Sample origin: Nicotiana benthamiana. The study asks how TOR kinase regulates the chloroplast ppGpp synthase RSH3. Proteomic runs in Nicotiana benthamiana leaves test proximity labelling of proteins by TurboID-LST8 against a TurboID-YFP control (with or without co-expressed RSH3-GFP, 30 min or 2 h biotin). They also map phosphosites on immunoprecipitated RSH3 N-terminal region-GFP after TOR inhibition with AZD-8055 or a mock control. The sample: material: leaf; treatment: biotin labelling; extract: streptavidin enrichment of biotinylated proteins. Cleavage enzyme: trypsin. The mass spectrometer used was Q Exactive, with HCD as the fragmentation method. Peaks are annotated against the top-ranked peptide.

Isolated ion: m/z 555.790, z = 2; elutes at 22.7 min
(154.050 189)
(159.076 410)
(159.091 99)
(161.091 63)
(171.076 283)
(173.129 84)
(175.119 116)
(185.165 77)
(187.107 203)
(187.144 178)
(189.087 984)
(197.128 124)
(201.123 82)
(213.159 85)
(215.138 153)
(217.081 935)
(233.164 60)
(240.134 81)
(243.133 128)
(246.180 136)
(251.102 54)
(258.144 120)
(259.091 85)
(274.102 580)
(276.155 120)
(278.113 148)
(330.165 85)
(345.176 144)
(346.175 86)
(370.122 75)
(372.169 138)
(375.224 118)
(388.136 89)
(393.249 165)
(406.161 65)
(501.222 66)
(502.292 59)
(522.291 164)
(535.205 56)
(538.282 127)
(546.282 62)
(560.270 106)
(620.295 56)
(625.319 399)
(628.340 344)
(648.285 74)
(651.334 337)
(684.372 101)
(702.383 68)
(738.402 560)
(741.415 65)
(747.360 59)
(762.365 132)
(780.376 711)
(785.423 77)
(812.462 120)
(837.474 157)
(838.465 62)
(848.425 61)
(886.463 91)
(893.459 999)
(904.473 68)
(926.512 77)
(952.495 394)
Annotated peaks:
y2+ +EK 276.155
y3+ +V 375.224
y4+ +Y 538.282
y5+ +S 625.319
y6+ +I 738.402
y7+ +V 837.474
y8+ +D 952.495
b2+ +SA 159.076
b3+ +D 274.102
y2-H2O+ 258.144
Proposed sequence: SADVISYVEK
Match confidence: 99%
Chemical formula: C49H79N11O18 | Calculated mass: 1109.5605 Da | Matched intensity: 24% | Cleavages seen: 7 of 9 | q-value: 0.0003
Probable second peptide in the scan: SELEEEFVK/2 at m/z 555.27, with b2+ 217.081, y2+ 246.180, b3+ 330.165, y3+ 393.249, y4+ 522.291, y5+ 651.334, y6+ 780.376, y7+ 893.459